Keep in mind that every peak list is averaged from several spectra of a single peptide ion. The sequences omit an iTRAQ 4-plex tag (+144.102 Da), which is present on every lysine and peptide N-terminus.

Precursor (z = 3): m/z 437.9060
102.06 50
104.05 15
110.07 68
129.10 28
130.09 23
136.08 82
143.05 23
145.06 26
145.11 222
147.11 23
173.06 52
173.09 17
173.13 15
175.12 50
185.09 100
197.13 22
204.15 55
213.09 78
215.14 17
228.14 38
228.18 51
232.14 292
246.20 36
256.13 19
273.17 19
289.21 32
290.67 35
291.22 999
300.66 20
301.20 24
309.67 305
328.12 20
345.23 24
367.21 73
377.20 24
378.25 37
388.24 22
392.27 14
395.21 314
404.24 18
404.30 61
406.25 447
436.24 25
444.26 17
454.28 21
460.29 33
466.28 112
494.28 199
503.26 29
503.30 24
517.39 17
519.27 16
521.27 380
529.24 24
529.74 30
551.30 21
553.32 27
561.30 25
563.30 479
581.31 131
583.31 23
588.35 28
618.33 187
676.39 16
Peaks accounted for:
m/z 291.22: y1+
m/z 406.25: y2+
m/z 521.27: y3+
m/z 618.33: y4+
m/z 309.67: y4++
m/z 232.14: b1+
m/z 395.21: b2+
m/z 494.28: b3+
m/z 581.31: b4+
m/z 388.24: y2-H2O+
m/z 503.26: y3-H2O+
m/z 300.66: y4-H2O++
m/z 377.20: b2-H2O+
m/z 563.30: b4-H2O+
m/z 676.39: b5-H2O+
m/z 204.15: a1+
m/z 367.21: a2+
m/z 466.28: a3+
m/z 553.32: a4+
m/z 185.09: int PD-CO
m/z 213.09: int PD
m/z 328.12: int PDD
m/z 136.08: imm Y
m/z 145.11: cleaved tag
Matches:
* SYVSIPDDK [99%]
Modifications: only the fixed ones
Molecular formula: C53[13C]6H94N12[15N]2O19
Explained intensity: 80%
Cleavages seen: 8 of 8
From protein: Falcipain-3 (FP3, Q8IIL0)
Residues: 378-386
Stretches of unproven order: none

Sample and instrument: The sample under study is from Plasmodium falciparum. The technique used to fragment the peptides was HCD.